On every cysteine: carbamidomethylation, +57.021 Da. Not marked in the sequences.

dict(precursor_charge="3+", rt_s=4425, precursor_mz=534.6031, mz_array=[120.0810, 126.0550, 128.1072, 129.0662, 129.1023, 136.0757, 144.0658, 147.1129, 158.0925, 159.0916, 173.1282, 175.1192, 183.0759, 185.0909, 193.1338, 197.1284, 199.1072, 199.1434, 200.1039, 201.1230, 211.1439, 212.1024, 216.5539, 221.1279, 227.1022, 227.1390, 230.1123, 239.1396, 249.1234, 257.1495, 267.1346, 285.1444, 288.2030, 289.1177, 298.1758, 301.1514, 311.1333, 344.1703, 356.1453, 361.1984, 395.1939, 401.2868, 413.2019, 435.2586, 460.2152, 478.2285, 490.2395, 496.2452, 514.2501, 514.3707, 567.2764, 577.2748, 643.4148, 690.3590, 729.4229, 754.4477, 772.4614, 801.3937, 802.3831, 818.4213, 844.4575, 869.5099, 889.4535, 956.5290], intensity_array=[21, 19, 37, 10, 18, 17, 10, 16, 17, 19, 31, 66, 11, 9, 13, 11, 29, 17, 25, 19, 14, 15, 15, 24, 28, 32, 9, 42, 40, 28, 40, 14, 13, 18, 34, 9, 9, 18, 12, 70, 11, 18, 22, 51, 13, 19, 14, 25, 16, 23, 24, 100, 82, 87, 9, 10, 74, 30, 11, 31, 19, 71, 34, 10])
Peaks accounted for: y_4 at 577.27, y_5 at 690.36, y_2 at 361.20, y_1 at 175.12, b_2-H2O at 267.13, y_7 at 889.45, y_6 at 818.42, y_6-NH3 at 801.39, a_2 at 257.15, b_4-H2O at 496.25, b_5-H2O at 567.28, b_3 at 413.20, imm(W) at 159.09, y_2-NH3 at 344.17, y_1-NH3 at 158.09, b_4 at 514.25, b_2 at 285.14, y_3 at 490.24, b_3-H2O at 395.19, a_1 at 144.07, internal-QTA at 301.15
Peptide matches:
- (ac)-ELQTAQAQLSEWR | 0.80
Observed mass: 1600.787 Da

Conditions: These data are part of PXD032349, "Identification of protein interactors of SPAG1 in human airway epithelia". Taxonomy: Homo sapiens. Peptides were produced with trypsin as the protease. Note that the data were acquired on Q Exactive HF with HCD fragmentation.